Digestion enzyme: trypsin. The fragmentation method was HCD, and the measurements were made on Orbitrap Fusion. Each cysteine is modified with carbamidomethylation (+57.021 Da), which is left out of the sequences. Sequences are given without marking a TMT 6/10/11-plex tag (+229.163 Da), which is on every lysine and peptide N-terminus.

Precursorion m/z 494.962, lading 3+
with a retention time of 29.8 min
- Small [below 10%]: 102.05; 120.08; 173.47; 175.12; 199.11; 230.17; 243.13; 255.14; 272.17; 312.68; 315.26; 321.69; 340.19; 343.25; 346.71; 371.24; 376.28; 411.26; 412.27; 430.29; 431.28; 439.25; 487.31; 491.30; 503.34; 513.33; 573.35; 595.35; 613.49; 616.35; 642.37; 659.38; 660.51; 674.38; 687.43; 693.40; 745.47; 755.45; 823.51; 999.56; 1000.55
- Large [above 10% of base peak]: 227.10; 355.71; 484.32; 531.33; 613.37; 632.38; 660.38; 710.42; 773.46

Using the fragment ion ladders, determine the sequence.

For the precursor at m/z 494.962 in charge state 3+, the neutral mass is 1481.864 Da.

y ladder, read from the C-terminal end, beginning with water plus a proton (19.018):
y1 175.12: +156.10 = R
y2 272.17: +97.05 = P
y3 371.24: +99.07 = V
y4 484.32: +113.08 = L/I
y5 613.37: +129.05 = E
y6 710.42: +97.05 = P
y7 823.51: +113.09 = L/I
MH+ - last y ion: 659.36 = an unread stretch

b series from the N-terminal end, starting value H+ (1.007):
b1 343.25: +342.24 = L/I with the terminal +229.16
b2 430.29: +87.04 = S
b3 531.33: +101.04 = T
b4 660.38: +129.05 = E
b5 773.46: +113.08 = L/I
b7 999.56: +226.10 = tentatively E + P, order unknown

Sequence matched: ISTELPELVPR (theoretical mass 1481.866 Da). Telling L from I takes more than these masses.

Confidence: 0.99
Marked peaks:
- imm. E, 102.05
- y1, 175.12
- internal-PE-CO, 199.11
- internal-PE, 227.10
- cleaved tag, 230.17
- internal-EL, 243.13
- y2-NH3, 255.14
- y2, 272.17
- a1, 315.26
- internal-ELP, 340.19
- b1, 343.25
- y6-H2O++, 346.71
- y6++, 355.71
- y3, 371.24
- b2, 430.29
- internal-PELV, 439.25
- y4, 484.32
- a3, 503.34
- b3-H2O, 513.33
- b3, 531.33
- y5-H2O, 595.35
- y5, 613.37
- a4, 632.38
- b4-H2O, 642.37
- b4, 660.38
- y6-NH3, 693.40
- y6, 710.42
- a5, 745.47
- b5-H2O, 755.45
- b5, 773.46
- y7, 823.51
- b7, 999.56